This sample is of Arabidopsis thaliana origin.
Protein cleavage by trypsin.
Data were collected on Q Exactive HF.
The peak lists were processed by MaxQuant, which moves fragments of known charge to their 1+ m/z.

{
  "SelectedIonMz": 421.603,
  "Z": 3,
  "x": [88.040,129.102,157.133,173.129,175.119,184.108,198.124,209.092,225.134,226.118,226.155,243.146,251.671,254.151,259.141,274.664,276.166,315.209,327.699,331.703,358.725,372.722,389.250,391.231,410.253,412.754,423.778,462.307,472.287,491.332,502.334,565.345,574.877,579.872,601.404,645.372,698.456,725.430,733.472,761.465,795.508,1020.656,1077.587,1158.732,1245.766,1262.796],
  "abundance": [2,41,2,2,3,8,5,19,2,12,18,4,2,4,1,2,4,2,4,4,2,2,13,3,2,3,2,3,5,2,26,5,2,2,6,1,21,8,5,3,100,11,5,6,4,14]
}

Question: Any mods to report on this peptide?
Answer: No modification to report.

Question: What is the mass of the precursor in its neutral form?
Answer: M = (m/z − 1.00728) × 3 = 1261.787 Da.

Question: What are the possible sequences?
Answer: NKPKPPVIITR, almost certain

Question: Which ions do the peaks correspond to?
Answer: 795.508 (y7+) | 502.334 (y4+) | 698.456 (y6+) | 226.155 (int(KP)) | 1262.796 (precursor+) | 389.250 (y3+) | 226.118 (b2-NH3+) | 1020.656 (y9+) | 601.404 (y5+) | 733.472 (a7+) | 565.345 (b5+) | 243.146 (b2+) | 331.703 (b6++) | 276.166 (y2+) | 462.307 (y8++) | 761.465 (b7+) | 175.119 (y1+) | 574.877 (y10++) | 225.134 (b2-H2O+) | 251.671 (y4++) | 372.722 (b7-NH3++) | 274.664 (b5-NH3++) | 259.141 (y2-NH3+) | 645.372 (b6-NH3+)

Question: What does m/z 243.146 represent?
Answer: You are looking at b2+ at m/z 243.146, which corresponds to the first 2 residues (NK), charge 1+.